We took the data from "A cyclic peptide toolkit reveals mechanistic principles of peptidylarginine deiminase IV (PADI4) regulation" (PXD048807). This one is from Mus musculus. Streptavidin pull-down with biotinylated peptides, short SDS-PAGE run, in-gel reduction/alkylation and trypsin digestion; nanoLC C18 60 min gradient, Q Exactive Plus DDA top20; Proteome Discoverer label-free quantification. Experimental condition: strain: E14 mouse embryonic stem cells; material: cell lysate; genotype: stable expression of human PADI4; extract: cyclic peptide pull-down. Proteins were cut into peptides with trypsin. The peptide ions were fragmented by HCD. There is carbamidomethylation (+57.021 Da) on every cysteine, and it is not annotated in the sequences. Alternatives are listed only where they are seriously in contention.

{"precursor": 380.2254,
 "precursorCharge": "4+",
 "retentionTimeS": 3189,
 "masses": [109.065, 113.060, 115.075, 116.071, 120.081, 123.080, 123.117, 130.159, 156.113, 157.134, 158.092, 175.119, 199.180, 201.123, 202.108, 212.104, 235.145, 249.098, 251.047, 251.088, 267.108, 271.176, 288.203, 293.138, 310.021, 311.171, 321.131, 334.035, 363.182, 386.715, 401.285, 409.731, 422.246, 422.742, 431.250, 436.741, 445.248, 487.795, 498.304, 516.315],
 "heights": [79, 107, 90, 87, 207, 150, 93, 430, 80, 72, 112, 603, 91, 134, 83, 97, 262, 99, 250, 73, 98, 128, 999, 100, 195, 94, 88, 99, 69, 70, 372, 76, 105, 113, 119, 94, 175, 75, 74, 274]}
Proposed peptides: {"EHKLPNVALDLLR": "secure, 99%"}
Modifications: none | Molecular formula: C68H116N20O19 | Mass error: -0.0 ppm | Bond coverage: 7 of 12 | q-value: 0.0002 | From protein: Myb-binding protein 1A (Mybbp1a, Q7TPV4) | Position in protein: 259-271
Assignments:
288.203  y2
175.119  y1
401.285  y3
516.315  y4
445.248  b8^2
271.176  y2-NH3
158.092  y1-NH3
249.098  b2-H2O
267.108  b2
212.104  int(PN)
311.171  int(PNV)
436.741  b8-NH3^2
409.731  b7^2
498.304  y4-H2O